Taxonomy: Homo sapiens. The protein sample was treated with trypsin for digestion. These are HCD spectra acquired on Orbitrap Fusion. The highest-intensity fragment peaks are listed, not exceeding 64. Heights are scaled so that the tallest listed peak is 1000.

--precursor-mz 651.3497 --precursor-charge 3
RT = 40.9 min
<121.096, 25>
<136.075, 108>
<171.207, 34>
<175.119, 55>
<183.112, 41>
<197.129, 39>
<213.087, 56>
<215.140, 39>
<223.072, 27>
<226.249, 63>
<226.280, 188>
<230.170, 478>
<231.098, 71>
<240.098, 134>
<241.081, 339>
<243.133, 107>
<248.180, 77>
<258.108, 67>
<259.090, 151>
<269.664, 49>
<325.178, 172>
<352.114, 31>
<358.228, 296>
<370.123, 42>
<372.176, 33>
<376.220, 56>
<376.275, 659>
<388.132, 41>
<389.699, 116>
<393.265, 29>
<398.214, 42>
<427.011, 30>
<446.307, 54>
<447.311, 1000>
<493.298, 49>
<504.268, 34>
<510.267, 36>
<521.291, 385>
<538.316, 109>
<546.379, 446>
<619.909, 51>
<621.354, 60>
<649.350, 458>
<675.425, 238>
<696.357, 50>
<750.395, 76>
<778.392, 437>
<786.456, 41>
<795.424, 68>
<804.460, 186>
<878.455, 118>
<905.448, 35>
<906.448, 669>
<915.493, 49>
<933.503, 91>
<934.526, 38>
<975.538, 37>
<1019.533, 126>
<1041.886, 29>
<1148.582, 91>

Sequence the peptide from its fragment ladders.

For the precursor at m/z 651.3497 in charge state 3+, the neutral mass is 1951.027 Da.

y series, C-terminal residue first, counted from water plus a proton (19.018):
y1 376.275: +357.257 = K(+229.16)
y2 447.311: +71.036 = A
y3 546.379: +99.068 = V
y4 675.425: +129.046 = E
y5 804.460: +129.035 = E
y6 933.503: +129.043 = E
Gap between the last y ion and the whole peptide (MH+): 1018.53 = a gap, not read here

Beginning at a proton (1.007), read the b ions from the N-terminus:
b1 358.228: +357.221 = Q with the terminal +229.16
b2 521.291: +163.063 = Y
b3 649.350: +128.059 = Q
b4 778.392: +129.042 = E
b5 906.448: +128.056 = Q
b6 1019.533: +113.085 = L/I
b7 1148.582: +129.049 = E

Sequence matched: [TMT6plex]-QYQEQLEEEVAK[TMT6plex] (theoretical mass 1951.030 Da). The mass differences alone cannot distinguish L from I.

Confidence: 99%
Peaks accounted for:
| m/z | ion |
|---|---|
| 136.08 | Y immonium |
| 215.14 | LE-CO internal |
| 230.17 | cleaved tag |
| 231.10 | EE-CO internal |
| 240.10 | QE-H2O internal |
| 241.08 | EE-H2O internal |
| 243.13 | LE internal |
| 258.11 | QE internal |
| 259.09 | EE internal |
| 358.23 | b1 |
| 370.12 | EEE-H2O internal |
| 372.18 | LEE internal |
| 376.28 | y1 |
| 388.13 | EEE internal |
| 447.31 | y2 |
| 493.30 | a2 |
| 504.27 | b2-NH3 |
| 521.29 | b2 |
| 546.38 | y3 |
| 621.35 | a3 |
| 649.35 | b3 |
| 675.43 | y4 |
| 750.40 | a4 |
| 778.39 | b4 |
| 786.46 | y5-H2O |
| 804.46 | y5 |
| 878.46 | a5 |
| 906.45 | b5 |
| 915.49 | y6-H2O |
| 933.50 | y6 |
| 1019.53 | b6 |
| 1148.58 | b7 |